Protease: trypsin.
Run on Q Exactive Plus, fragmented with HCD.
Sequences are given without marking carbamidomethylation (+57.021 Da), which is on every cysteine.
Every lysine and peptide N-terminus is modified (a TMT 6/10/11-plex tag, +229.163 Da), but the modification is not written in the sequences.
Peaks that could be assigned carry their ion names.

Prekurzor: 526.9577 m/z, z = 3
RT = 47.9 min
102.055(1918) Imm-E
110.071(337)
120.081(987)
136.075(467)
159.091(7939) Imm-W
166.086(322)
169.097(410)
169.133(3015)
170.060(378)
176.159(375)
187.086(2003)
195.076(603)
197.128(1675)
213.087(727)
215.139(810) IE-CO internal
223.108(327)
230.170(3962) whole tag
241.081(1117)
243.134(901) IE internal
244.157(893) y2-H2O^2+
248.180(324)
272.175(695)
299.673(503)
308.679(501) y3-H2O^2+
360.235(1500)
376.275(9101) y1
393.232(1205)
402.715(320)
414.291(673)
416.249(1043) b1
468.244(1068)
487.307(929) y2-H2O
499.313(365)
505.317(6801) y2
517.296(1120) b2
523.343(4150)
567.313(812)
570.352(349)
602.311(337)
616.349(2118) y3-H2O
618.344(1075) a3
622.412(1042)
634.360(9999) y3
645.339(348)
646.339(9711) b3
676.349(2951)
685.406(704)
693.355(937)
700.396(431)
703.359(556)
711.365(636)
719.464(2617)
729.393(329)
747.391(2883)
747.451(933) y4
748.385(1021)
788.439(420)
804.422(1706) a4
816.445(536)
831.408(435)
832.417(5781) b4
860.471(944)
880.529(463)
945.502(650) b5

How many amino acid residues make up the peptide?
Its length is 8 residues.

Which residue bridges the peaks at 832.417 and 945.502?
The separation is 113.085, consistent with leucine or isoleucine (L/I) at residue mass 113.084.

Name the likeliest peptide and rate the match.
WTEWIEEK (0.99)

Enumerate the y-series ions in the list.
y1, y2, y3 and y4.